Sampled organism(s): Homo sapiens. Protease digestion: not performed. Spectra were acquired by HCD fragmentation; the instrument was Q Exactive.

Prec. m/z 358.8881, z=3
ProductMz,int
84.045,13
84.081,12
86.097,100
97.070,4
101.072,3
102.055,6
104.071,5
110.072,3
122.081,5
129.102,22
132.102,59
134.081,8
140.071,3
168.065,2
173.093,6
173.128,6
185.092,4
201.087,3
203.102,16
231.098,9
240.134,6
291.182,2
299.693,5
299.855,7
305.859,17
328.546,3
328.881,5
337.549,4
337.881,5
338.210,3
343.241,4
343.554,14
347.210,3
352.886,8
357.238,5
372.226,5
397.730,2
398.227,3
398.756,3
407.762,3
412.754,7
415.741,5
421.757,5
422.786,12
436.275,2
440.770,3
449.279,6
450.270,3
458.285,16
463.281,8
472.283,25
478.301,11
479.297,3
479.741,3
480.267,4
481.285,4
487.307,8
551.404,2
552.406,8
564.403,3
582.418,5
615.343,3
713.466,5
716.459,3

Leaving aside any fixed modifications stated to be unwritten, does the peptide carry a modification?
The answer is no.

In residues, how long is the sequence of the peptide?
A total of 9 residues.

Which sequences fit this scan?
TEKKQKSIL, confident

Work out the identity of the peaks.
L/I immonium = 86.10, y1 = 132.10, b8²⁺ = 472.28, a2 = 203.10, E-H2O immonium = 84.05, K-NH3 immonium = 84.08, y7²⁺ = 422.79, y8-H2O²⁺ = 478.30, b2 = 231.10, b8-H2O²⁺ = 463.28, y8²⁺ = 487.31, prec-H2O³⁺ = 352.89, E immonium = 102.06, b7²⁺ = 415.74, b6²⁺ = 372.23, b5 = 615.34, Q immonium = 101.07

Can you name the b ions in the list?
b2, b5, b6, b7 and b8.

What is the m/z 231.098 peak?
m/z 231.098 represents b2, namely the first 2 residues (TE), charge 1+.